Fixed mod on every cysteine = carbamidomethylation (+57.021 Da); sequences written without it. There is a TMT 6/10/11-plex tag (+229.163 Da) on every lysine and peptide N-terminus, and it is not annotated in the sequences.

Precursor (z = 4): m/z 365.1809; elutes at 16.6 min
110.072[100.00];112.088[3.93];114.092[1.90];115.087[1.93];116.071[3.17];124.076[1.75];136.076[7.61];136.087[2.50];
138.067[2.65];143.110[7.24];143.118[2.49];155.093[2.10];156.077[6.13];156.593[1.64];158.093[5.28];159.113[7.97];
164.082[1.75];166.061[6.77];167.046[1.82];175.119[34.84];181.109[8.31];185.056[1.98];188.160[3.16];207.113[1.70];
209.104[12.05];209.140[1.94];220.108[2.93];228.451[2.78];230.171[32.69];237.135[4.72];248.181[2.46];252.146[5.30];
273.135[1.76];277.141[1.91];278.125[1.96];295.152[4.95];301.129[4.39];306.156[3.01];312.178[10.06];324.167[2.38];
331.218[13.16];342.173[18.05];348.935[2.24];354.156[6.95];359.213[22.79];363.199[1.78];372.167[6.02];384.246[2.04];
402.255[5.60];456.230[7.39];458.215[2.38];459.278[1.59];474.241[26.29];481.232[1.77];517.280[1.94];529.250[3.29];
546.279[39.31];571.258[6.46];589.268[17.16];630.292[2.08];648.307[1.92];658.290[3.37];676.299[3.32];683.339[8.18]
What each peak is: 110.072 immonium H; 112.088 immonium R-NH3; 136.076 immonium Y; 156.593 y2(2+); 158.093 y1-NH3; 175.119 y1; 181.109 internal-HA-CO; 209.104 internal-HA; 209.140 internal-VH-CO; 228.451 y5(3+); 230.171 intact tag; 237.135 internal-VH; 273.135 internal-YH-CO; 295.152 y2-NH3; 301.129 internal-YH; 306.156 internal-SVH-H2O; 312.178 y2; 324.167 internal-SVH; 331.218 a1; 342.173 y5(2+); 359.213 b1; 372.167 internal-HAY; 456.230 b2-H2O; 458.215 y3-NH3; 474.241 b2; 529.250 y4-NH3; 546.279 y4; 571.258 b3-H2O; 589.268 b3; 648.307 a4; 658.290 b4-H2O; 676.299 b4; 683.339 y5
Sequence: EDDSVHAYHR, 0.99
Mods: only the fixed ones
Calculated mass: 1456.6898 Da
Bond coverage: 8 of 9
Protein: Endonuclease G, mitochondrial (Endog, O08600)
Neutral mass: 1456.694 Da

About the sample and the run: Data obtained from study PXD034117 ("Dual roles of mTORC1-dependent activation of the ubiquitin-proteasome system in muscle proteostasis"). The sample analysed here came from Mus musculus. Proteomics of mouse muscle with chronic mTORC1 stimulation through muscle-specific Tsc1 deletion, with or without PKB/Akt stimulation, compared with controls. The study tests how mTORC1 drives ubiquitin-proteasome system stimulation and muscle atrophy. Sample details: material: skeletal muscle. Digested with trypsin. MS used: Q Exactive HF.